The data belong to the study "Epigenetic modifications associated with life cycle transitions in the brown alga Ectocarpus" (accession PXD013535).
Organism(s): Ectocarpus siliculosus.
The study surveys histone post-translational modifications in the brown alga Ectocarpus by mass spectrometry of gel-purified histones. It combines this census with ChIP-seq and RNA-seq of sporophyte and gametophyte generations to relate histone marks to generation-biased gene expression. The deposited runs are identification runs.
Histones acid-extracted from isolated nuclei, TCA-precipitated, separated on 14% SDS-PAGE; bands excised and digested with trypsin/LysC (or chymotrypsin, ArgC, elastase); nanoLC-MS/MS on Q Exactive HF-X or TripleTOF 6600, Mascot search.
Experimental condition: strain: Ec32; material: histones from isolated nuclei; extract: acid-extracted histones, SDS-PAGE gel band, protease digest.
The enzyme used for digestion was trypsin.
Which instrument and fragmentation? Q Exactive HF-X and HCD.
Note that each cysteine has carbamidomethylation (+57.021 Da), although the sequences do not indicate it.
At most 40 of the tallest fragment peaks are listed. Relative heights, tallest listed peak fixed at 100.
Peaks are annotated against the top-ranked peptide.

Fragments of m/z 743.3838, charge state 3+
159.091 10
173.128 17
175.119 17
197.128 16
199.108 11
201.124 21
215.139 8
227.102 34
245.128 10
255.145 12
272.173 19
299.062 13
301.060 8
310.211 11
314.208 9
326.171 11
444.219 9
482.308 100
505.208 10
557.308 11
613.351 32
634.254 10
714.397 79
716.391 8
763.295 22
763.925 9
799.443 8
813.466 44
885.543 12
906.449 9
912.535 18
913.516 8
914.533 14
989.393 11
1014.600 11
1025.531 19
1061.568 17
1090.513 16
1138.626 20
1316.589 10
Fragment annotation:
173.128	internal VT-CO
175.119	y1
197.128	b2-H2O
199.108	internal EP-CO
201.124	internal VT
215.139	b2
227.102	internal EP
245.128	internal PF
255.145	y2-NH3
272.173	y2
310.211	b3-H2O
326.171	internal PEV
482.308	y4
505.208	internal PFME
613.351	y5
634.254	internal PFMEE
714.397	y6
763.295	internal PFMEEE
813.466	y7
912.535	y8
1090.513	b9
1138.626	y10
Best match: ITLPFMEEEPEVVTMPIPR (99%)
Theoretical neutral mass: 2227.1269 Da; Error: +1.2 ppm; Matched intensity: 73%; Cleavages seen: 9 of 18; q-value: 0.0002; From protein: Alb3 homolog, thylakoidal inner membrane insertase (Alb3, D8LUC7); Protein positions: 368-386; Observed mass: 2227.130 Da; Order not fixed by the main ion series: I1-T2, L3-E9, P10-E11, P16-I17